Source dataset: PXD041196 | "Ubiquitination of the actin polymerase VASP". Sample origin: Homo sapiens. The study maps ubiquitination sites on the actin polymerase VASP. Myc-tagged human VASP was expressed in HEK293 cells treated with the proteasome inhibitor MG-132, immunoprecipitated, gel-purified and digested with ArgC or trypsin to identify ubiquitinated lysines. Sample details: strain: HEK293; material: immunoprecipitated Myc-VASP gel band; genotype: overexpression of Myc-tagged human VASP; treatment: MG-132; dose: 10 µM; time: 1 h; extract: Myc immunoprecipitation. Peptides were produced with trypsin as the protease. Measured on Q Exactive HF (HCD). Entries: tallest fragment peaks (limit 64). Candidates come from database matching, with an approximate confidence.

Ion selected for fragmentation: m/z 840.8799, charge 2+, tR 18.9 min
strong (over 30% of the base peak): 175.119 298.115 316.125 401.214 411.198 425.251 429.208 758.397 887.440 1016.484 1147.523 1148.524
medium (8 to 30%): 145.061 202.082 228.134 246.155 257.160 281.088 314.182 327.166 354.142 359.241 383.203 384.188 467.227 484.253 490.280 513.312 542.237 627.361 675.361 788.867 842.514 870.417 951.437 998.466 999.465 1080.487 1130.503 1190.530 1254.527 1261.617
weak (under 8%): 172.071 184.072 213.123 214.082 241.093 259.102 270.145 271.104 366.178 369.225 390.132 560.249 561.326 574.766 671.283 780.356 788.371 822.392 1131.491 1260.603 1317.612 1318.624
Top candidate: none found
Measured neutral mass: 1679.745 Da